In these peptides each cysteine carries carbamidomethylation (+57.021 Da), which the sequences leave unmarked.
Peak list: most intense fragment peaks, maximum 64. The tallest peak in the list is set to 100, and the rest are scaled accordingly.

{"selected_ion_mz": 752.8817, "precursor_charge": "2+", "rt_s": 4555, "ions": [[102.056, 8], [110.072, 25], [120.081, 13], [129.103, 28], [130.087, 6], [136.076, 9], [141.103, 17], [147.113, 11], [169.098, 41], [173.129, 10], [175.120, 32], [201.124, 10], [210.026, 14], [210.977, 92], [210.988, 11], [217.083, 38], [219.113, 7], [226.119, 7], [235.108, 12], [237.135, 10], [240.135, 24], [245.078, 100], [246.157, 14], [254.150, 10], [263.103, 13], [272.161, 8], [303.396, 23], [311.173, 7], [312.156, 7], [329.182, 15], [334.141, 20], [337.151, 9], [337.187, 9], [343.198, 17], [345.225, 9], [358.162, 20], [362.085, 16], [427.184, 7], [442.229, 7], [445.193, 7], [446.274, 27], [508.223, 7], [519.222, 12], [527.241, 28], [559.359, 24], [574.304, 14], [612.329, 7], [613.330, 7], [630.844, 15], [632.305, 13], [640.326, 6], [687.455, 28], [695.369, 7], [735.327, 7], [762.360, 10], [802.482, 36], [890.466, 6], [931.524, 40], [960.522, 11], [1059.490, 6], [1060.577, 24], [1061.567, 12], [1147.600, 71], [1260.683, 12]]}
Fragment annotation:
ion	m/z
y1 +R	175.120
y2 +A	246.157
y3 +V	345.225
y4 +T	446.274
y5 +L	559.359
y6 +K	687.455
y7 +D	802.482
y8 +E	931.524
y9 +E	1060.577
y10 +S	1147.600
y10^2	574.304
y11 +L	1260.683
y11^2	630.844
y12^2 +E	695.369
b2 +DE	245.078
b3 +L	358.162
b4 +S	445.193
b9	1059.490
b4-H2O	427.184
a2	217.083
int(LS-CO)	173.129
int(LS)	201.124
int(TVA-H2O)	254.150
int(TVA)	272.161
imm E	102.056
Interpretation: DELSEEDKLTVAR, probability 99%
Chemical formula: C62H105N17O26; Monoisotopic mass: 1503.7417 Da; Matched intensity: 49%; Bond coverage: 12 of 12; Observed mass: 1503.749 Da; Termini: one end was not made by the enzyme

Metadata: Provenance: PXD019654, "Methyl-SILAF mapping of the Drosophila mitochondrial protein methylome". Sample species: Drosophila melanogaster. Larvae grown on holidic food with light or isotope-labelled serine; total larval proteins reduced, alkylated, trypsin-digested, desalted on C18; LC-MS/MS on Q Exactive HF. Digestion of the proteins employed trypsin. Method used for fragmentation: HCD.